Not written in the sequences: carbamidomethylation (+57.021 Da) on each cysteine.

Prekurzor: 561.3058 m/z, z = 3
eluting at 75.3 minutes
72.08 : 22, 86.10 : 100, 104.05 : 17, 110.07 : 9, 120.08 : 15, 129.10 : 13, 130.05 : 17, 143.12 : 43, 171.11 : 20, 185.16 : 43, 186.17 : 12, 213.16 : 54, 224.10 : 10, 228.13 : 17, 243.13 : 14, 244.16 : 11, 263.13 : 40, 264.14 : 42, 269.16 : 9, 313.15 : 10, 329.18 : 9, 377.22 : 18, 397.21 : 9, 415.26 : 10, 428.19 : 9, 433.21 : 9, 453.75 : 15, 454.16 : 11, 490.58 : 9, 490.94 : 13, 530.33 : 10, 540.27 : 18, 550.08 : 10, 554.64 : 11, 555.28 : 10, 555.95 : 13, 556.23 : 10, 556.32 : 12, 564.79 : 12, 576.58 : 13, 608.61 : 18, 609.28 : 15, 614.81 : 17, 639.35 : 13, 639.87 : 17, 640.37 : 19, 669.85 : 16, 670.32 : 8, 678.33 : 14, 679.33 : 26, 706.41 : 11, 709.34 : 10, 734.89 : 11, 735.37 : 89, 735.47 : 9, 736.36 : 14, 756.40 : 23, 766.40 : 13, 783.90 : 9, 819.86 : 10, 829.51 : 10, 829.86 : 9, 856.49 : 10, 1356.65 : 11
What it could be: no peptide assigned
Measured neutral mass: 1680.896 Da

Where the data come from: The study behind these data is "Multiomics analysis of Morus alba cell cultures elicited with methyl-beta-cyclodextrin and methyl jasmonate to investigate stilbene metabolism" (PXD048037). This one is from Morus alba. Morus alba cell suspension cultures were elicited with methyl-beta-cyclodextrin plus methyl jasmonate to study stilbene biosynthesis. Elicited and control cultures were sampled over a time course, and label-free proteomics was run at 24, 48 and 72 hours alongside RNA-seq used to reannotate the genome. Conditions of this sample: material: suspension culture cells; extract: total protein, phenol extraction, tryptic digest. Proteins were proteolysed with trypsin. These are CID spectra acquired on 6550 iFunnel Q-TOF LC/MS.